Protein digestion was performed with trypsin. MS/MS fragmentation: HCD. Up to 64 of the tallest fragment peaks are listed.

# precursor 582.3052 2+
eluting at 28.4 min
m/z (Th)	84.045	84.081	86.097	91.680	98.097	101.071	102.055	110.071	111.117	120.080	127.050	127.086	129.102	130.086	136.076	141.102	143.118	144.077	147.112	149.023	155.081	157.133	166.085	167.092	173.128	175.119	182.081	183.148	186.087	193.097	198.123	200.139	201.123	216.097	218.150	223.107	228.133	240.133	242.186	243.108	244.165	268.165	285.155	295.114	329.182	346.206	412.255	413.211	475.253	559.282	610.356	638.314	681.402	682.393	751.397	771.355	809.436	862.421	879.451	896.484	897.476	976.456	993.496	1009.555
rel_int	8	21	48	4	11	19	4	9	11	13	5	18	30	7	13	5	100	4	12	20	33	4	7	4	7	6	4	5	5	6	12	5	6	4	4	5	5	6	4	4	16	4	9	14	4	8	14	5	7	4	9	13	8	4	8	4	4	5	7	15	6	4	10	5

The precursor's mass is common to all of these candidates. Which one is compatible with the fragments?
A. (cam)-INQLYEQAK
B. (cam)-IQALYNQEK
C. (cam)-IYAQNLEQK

It is A, (cam)-INQLYEQAK. In terms of matched b and y ions, the counts are 10 for A, 2 for B and 2 for C.

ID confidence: 90%
Annotated peaks: Imm-E-H2O at 84.045 | Imm-K-NH3 at 84.081 | Imm-L/I at 86.097 | Imm-Q at 101.071 | Imm-E at 102.055 | y1-H2O at 129.102 | y1-NH3 at 130.086 | Imm-Y at 136.076 | a1 at 143.118 | y1 at 147.112 | y2-H2O at 200.139 | y2-NH3 at 201.123 | y2 at 218.150 | b2 at 285.155 | y3-NH3 at 329.182 | y3 at 346.206 | b3 at 413.211 | y4 at 475.253 | y5 at 638.314 | y6 at 751.397 | y7-NH3 at 862.421 | y7 at 879.451 | y8 at 993.496